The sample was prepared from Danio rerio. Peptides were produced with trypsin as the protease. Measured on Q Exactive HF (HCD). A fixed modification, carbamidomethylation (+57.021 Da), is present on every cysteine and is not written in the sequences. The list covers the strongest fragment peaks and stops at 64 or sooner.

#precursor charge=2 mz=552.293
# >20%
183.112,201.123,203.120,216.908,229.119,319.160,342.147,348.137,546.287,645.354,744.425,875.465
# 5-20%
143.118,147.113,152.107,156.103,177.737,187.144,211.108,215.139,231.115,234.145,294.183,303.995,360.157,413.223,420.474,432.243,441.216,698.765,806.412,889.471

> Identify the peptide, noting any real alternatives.
EVMVVNIGDK, probability 99%

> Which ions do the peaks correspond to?
y1 147.113
a2 201.123
int. VM-CO 203.120
b2-H2O 211.108
b2 229.119
int. VM 231.115
y3 319.160
b3-H2O 342.147
b3 360.157
y4 432.243
b4-H2O 441.216
y5 546.287
y6 645.354
y7 744.425
y8 875.465

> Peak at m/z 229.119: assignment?
m/z 229.119 corresponds to b2, i.e. the first 2 residues (EV), charge 1+.

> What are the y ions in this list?
y1, y3, y4, y5, y6, y7 and y8.

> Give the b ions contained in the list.
b2 and b3.

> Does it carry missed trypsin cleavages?
No missed sites.